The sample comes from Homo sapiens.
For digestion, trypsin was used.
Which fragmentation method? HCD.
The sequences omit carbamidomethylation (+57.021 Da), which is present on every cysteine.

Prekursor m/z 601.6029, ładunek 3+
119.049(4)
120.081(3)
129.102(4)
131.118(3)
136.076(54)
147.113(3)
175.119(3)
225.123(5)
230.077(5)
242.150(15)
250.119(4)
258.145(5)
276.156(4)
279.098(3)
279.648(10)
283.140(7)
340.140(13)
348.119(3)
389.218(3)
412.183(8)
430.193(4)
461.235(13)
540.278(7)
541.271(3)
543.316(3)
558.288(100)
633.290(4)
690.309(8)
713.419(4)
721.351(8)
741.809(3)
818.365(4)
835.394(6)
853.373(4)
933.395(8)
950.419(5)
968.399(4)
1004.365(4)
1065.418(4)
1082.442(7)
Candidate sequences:
- IQFDEGYDNYPGQEK, probability 99%
Modified residues: none
Chemical formula: C80H111N19O29
Calculated mass: 1801.7795 Da
Share of listed intensity explained: 86%
Cleavages seen: 11 of 14
Protein match: Small ribosomal subunit protein mS31 (MRPS31, Q92665)
Organism: Homo sapiens
Neutral mass: 1801.787 Da
Peaks accounted for:
m/z 120.081: imm. F
m/z 129.102: y_1-H2O
m/z 136.076: imm. Y
m/z 147.113: y_1
m/z 225.123: b_2-NH3
m/z 230.077: int DN
m/z 242.150: b_2
m/z 258.145: y_2-H2O
m/z 276.156: y_2
m/z 279.098: int YD
m/z 279.648: y_5^2
m/z 283.140: int PGQ
m/z 389.218: b_3
m/z 412.183: int PGQE
m/z 461.235: y_4
m/z 540.278: y_5-H2O
m/z 558.288: y_5
m/z 633.290: b_5
m/z 690.309: b_6
m/z 721.351: y_6
m/z 818.365: y_7-NH3
m/z 835.394: y_7
m/z 853.373: b_7
m/z 933.395: y_8-NH3
m/z 950.419: y_8
m/z 968.399: b_8
m/z 1065.418: b_9-NH3
m/z 1082.442: b_9